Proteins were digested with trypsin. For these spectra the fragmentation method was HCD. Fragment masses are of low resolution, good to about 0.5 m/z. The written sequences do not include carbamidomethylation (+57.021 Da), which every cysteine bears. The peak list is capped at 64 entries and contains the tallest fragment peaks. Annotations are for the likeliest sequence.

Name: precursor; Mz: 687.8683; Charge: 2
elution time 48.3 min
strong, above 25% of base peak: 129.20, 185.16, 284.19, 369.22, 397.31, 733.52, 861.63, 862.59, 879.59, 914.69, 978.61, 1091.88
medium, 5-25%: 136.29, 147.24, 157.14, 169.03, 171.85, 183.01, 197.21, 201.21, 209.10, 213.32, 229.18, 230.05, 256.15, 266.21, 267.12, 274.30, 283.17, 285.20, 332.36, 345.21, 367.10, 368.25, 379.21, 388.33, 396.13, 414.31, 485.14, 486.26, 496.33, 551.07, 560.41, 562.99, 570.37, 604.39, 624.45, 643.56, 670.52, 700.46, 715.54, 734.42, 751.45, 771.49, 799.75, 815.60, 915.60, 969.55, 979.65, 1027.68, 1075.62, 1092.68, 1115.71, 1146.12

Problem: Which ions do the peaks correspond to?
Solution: y1 = 147.24, y4 = 388.33, y6 = 604.39, y7 = 751.45, y8 = 879.59, y9 = 978.61, b2 = 185.16, b3 = 284.19, b4 = 397.31, b5 = 496.33, b6 = 624.45, b7 = 771.49, b11 = 1115.71, y1-H2O = 129.20, b3-H2O = 266.21, b9-H2O = 969.55, a2 = 157.14, a3 = 256.15, y9 13C = 979.65

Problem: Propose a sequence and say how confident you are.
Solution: SPVIVQM[Oxidation]SEGAIK
Probability: 99%

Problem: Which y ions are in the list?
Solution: y1, y4, y6, y7, y8 and y9.